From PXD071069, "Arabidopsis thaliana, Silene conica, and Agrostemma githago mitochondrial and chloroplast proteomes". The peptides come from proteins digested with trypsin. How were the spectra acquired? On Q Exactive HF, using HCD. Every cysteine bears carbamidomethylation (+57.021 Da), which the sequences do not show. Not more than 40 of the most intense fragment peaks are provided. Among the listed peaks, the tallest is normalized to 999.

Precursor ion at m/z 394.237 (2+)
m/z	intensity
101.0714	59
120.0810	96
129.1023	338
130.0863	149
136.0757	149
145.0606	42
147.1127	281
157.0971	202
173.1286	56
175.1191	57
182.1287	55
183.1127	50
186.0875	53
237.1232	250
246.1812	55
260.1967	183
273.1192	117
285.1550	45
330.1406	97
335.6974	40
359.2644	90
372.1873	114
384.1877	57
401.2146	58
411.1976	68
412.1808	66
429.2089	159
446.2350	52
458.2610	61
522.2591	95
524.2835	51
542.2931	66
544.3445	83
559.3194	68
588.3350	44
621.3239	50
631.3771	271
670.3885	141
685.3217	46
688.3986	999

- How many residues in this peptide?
  The peptide has 8 residues.

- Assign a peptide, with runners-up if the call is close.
  VGSGQVIK
Match probability: 0.99

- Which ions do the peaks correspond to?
  imm. Q = 101.0714; a2 = 129.1023; y1-NH3 = 130.0863; internal GS = 145.0606; y1 = 147.1127; b2 = 157.0971; internal GQ = 186.0875; y2 = 260.1967; internal SGQ = 273.1192; internal GQV = 285.1550; internal GSGQ = 330.1406; y7-H2O++ = 335.6974; y3 = 359.2644; internal SGQV = 372.1873; a5 = 401.2146; b5-H2O = 411.1976; b5-NH3 = 412.1808; b5 = 429.2089; y5 = 544.3445; y6 = 631.3771; y7-H2O = 670.3885; y7 = 688.3986

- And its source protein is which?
  Peptidyl-prolyl cis-trans isomerase FKBP16-3, chloroplastic (FKBP16-3, O22870, Arabidopsis thaliana), residues 155 to 162 (not unique: other genes encoding it, 2).

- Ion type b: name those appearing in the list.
  b2 and b5.

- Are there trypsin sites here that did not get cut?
  No missed cleavages.